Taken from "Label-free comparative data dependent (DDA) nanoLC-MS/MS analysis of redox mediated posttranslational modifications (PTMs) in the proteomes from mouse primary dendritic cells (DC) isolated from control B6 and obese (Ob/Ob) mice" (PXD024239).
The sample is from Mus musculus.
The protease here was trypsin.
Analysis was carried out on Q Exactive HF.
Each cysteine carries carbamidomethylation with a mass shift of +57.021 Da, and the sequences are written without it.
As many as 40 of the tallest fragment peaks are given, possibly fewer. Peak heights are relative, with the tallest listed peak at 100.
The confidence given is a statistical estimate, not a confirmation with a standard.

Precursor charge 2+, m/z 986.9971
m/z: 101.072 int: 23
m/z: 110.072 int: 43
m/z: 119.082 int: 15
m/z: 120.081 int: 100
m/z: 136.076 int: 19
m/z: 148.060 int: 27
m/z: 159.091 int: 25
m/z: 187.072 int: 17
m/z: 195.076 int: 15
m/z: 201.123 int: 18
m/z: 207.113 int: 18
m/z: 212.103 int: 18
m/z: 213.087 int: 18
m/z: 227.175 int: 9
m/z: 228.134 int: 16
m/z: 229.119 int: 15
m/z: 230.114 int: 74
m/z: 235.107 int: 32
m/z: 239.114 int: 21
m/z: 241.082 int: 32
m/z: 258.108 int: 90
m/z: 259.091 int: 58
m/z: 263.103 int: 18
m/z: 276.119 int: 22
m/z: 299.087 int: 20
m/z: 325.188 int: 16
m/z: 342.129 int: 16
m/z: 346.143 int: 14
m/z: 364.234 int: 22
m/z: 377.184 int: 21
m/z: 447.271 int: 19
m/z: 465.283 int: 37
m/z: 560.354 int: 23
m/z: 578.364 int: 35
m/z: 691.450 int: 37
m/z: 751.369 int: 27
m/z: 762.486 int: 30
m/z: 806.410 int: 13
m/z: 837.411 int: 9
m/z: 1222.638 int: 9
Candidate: ILHTLLASGEDALDFTQE, probability 90%
Elemental formula: C87H137N21O31 | Monoisotopic mass: 1971.9789 Da | Cleavage: one end was not made by the enzyme | Stretches of unproven order: S8-T16
Explained peaks: immonium F at 120.081; y2-H2O at 258.108; internal TQ at 230.114; y2-NH3 at 259.091; immonium H at 110.072; b4 at 465.283; b6 at 691.450; b5 at 578.364; internal DF-CO at 235.107; b7 at 762.486; y1 at 148.060; b5-H2O at 560.354; immonium Q at 101.072; b3 at 364.234; y2 at 276.119; internal FTQ at 377.184; internal HT at 239.114; b4-H2O at 447.271; internal LD-CO at 201.123; internal TQ-H2O at 212.103; internal DF at 263.103; internal GE at 187.072; internal LD at 229.119; b2 at 227.175